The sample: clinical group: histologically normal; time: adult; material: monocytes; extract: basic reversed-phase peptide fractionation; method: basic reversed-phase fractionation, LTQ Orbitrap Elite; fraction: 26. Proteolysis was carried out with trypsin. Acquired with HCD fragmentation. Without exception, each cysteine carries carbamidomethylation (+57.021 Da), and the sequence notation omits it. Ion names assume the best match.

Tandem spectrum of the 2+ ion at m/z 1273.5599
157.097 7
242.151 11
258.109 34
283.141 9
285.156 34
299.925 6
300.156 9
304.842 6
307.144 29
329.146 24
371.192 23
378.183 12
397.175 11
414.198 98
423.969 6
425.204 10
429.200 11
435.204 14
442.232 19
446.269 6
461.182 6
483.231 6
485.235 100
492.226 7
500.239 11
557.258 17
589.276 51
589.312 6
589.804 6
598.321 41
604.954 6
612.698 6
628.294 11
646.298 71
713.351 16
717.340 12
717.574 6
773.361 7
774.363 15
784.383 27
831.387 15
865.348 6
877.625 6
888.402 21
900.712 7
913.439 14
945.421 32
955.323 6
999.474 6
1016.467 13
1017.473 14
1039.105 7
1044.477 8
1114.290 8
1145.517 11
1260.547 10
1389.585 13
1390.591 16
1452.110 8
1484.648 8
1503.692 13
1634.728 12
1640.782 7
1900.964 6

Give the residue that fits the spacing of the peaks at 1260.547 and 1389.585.
Measured gap 129.038 versus residue mass 129.043: a match to glutamate (E).

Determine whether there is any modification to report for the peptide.
The answer is yes: carbamylation on the N-terminus.

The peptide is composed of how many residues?
The peptide is 26 residues long.

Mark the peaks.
{"307.144": "y2", "378.183": "y3", "435.204": "y4", "492.226": "y5", "589.276": "y6", "646.298": "y7", "717.340": "y8", "774.363": "y9", "831.387": "y10", "888.402": "y11", "945.421": "y12", "1016.467": "y13", "1145.517": "y14", "1260.547": "y15", "1389.585": "y16", "157.097": "b1", "285.156": "b2", "414.198": "b3", "485.235": "b4", "598.321": "b5", "713.351": "b6", "784.383": "b7", "913.439": "b8", "1044.477": "b9", "1484.648": "y17-H2O", "397.175": "b3-NH3", "258.109": "internal QE", "283.141": "internal GAGP", "300.156": "internal ALD", "329.146": "internal QEA", "371.192": "internal ALDA", "429.200": "internal EALD", "442.232": "internal QEAL", "1017.473": "y13 iso1", "1390.591": "y16 iso1"}

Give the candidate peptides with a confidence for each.
[+43.0058]-LQEALDAEMLEDEAGGGGAGPGGACK 0.99